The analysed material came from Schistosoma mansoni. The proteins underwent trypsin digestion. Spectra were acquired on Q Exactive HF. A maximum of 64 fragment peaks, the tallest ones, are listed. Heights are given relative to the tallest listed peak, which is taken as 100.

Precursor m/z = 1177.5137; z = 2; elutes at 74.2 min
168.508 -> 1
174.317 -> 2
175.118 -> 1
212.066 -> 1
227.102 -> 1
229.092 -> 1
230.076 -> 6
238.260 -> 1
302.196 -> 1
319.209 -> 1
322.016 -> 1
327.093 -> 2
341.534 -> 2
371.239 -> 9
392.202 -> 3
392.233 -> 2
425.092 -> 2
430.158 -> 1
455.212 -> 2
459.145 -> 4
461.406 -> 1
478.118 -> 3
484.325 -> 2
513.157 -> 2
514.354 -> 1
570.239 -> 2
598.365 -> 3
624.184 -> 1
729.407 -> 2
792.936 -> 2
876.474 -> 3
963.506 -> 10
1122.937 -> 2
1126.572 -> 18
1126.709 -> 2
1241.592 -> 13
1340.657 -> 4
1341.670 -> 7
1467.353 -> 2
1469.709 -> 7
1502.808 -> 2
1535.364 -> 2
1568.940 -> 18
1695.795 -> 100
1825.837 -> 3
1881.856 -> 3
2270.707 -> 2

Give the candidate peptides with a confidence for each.
DNNDAEPEEVDYSFMNLPVR [99%]

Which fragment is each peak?
1695.80 is y14+, 1126.57 is y9+, 1241.59 is y10+, 963.51 is y8+, 371.24 is y3+, 1469.71 is y12+, 230.08 is b2+, 459.15 is b4+, 1340.66 is y11+, 876.47 is y7+, 598.37 is y5+, 729.41 is y6+, 513.16 is b5-NH3+, 570.24 is int. PEEVD, 455.21 is int. PEEV, 484.33 is y4+, 327.09 is b3-NH3+, 227.10 is int. EP, 430.16 is int. NDAE, 212.07 is b2-H2O+, 229.09 is int. NN, 175.12 is y1+

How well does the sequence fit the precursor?
The theoretical value, m/z 1177.5157, yields a relative error of -1.7 ppm.

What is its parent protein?
PDZ domain-containing protein (A0A3Q0KR42), residues 144 to 163 (shared; other genes: 2).

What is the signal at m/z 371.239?
That's y3+ at m/z 371.239, in other words the last 3 residues (PVR), charge 1+.

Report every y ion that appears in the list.
y1, y3, y4, y5, y6, y7, y8, y9, y10, y11, y12 and y14.